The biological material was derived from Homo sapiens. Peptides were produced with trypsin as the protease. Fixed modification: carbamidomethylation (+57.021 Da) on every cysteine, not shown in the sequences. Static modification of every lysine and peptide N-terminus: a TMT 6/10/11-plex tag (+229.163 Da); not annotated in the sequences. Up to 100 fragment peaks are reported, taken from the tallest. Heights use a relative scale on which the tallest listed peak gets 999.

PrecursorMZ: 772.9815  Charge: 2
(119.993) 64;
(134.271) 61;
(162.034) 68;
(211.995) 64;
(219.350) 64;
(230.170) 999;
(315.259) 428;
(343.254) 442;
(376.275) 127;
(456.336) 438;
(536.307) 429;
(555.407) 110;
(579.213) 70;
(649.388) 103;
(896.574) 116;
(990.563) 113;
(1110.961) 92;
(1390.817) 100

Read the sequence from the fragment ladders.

The precursor ion (m/z 772.9815, charge 2+) has a neutral mass of 1543.948 Da.

y ions read from the C-terminal end; the starting point is water plus a proton (19.018):
y1 376.275: +357.257 = K(+229.16)
y2 536.307: +160.032 = C(+57.02)
y3 649.388: +113.081 = L/I
y(n) 990.563: +341.175 = a stretch of undetermined residues
Beyond the last y ion, up to the whole peptide (MH+): 554.39 = a stretch of undetermined residues

b ions, from the N-terminus, starting at a proton (1.007):
b1 343.254: +342.247 = L/I with the terminal +229.16
b2 456.336: +113.082 = L/I
b3 555.407: +99.071 = V
b(n) 896.574: +341.167 = a stretch of undetermined residues
Gap from the last b ion to MH+ - H2O: 630.37 = a stretch of undetermined residues

Combined: LLV[341.167 Da]LCK. These steps give only the mass of each gap. Read L as L or I.

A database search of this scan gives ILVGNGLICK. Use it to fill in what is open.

341.167: GNGL, 341.170 by calculation
Total: 1543.953 Da calculated, 1543.948 Da from the precursor.

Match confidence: confident, 99%
Marked peaks: whole tag = 230.170; a(1) = 315.259; b(1) = 343.254; y(1) = 376.275; b(2) = 456.336; y(2) = 536.307; b(3) = 555.407; y(3) = 649.388; b(7) = 896.574; y(7) = 990.563